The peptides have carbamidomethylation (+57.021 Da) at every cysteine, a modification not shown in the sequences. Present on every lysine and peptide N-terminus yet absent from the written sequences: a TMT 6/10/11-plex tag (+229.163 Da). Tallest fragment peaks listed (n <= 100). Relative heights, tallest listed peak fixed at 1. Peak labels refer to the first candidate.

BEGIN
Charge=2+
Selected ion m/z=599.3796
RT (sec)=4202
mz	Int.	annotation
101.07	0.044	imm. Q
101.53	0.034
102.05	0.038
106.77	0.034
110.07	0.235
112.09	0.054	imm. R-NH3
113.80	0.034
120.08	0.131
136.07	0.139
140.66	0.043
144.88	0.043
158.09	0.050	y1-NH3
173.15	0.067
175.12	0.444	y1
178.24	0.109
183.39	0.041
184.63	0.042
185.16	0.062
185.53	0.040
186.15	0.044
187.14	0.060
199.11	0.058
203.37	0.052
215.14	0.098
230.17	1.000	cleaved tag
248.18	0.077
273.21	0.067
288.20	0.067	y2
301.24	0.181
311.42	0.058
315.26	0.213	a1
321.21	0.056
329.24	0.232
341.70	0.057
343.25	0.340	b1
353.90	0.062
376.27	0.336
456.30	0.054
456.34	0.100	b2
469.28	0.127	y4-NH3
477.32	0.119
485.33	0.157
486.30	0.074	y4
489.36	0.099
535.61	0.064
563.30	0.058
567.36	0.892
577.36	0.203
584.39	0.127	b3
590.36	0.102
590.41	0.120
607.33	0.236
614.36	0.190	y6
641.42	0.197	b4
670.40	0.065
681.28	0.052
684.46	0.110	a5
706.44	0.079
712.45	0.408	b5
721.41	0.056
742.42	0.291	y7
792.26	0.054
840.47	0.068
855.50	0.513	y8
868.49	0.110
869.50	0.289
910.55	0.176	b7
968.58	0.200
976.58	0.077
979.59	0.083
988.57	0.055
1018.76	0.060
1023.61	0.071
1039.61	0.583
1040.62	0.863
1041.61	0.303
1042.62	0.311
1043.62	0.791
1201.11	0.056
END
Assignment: LIQGAPTIR
How sure: near certain
Next best: none found
Chemical formula: C51[13C]4H97N14[15N]O14 | Theoretical neutral mass: 1196.7444 Da | Error: +0.2 ppm | Bonds covered: 7 of 8 | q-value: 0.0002 | Order not fixed by the main ion series: P6-T7

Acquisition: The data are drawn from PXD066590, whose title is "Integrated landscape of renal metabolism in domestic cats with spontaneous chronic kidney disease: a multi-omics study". The sample material stems from Felis catus. Recorded for this sample: material: kidney cortex. The protease used was trypsin. The data come from Orbitrap Fusion Lumos.